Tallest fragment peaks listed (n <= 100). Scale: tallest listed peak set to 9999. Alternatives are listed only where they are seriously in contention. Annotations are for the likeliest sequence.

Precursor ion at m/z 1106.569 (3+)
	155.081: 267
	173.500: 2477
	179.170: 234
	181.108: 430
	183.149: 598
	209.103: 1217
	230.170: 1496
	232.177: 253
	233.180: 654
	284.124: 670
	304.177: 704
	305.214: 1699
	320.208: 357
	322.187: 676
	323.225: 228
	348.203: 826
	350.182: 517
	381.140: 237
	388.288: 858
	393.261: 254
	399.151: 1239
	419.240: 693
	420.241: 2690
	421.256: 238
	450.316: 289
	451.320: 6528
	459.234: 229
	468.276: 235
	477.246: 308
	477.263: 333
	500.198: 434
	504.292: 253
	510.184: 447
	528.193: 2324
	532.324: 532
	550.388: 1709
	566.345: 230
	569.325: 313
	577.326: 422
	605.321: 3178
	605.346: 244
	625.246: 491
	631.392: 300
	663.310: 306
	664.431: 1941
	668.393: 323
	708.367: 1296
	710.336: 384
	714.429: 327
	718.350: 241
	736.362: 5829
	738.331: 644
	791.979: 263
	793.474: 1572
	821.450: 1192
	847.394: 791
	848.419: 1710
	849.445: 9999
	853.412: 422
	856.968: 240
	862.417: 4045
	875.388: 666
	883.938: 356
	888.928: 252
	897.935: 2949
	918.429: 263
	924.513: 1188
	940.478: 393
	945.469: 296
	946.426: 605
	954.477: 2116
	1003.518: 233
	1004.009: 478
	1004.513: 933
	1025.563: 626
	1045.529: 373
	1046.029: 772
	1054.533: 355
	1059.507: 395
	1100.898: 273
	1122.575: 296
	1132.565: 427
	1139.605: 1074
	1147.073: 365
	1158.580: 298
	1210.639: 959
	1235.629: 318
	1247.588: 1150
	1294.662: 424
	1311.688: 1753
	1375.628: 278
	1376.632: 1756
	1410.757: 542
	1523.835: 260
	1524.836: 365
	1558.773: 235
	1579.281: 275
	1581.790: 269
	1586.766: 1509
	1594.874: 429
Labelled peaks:
  155.081 internal PG
  181.108 internal HA-CO
  209.103 internal HA
  284.124 internal PGE
  305.214 intact tag
  322.187 internal LHA
  348.203 internal PLH
  399.151 internal PGED
  419.240 internal PLHA
  420.241 b1
  421.256 internal HALV
  451.320 y1
  477.246 internal EPLH
  477.263 b2
  528.193 internal PGEDE
  532.324 internal PLHAL
  550.388 y2
  577.326 a3
  605.321 b3
  625.246 internal PGEDEP
  631.392 internal PLHALV
  664.431 y3
  708.367 a4
  718.350 b4-H2O
  736.362 b4
  793.474 y4
  821.450 a5
  849.445 b5
  853.412 b13-H2O++
  862.417 b13++
  888.928 b14-H2O++
  897.935 b14++
  924.513 y5
  945.469 b15-H2O++
  954.477 b15++
  1003.518 b7
  1004.009 b16++
  1004.513 b16++ M+1
  1025.563 y6
  1045.529 b17-H2O++
  1046.029 b17-NH3++
  1054.533 b17++
  1100.898 parent-NH3+++
  1122.575 y7-NH3
  1132.565 b8
  1139.605 y7
  1147.073 b19++
  1210.639 y8
  1247.588 b9
  1294.662 y9-NH3
  1311.688 y9
  1376.632 b10
  1410.757 y10
  1523.835 y11
  1524.836 y11 M+1
  1558.773 a12
  1586.766 b12
  1594.874 y12
Best hit: (+304.21)-DGQMLPGEDEPLHALVTANTMENVK(+304.21)
Posterior probability: 0.99
Calculated monoisotopic mass: 3316.6929 Da
Bonds covered: 22 of 24
Neutral mass: 3316.685 Da

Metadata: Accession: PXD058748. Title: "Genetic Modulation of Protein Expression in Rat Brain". The sample analysed here came from Rattus norvegicus. The sample: material: whole brain. Protease for the digest: trypsin. Peptides were fragmented with HCD and the spectra were recorded on Orbitrap Fusion.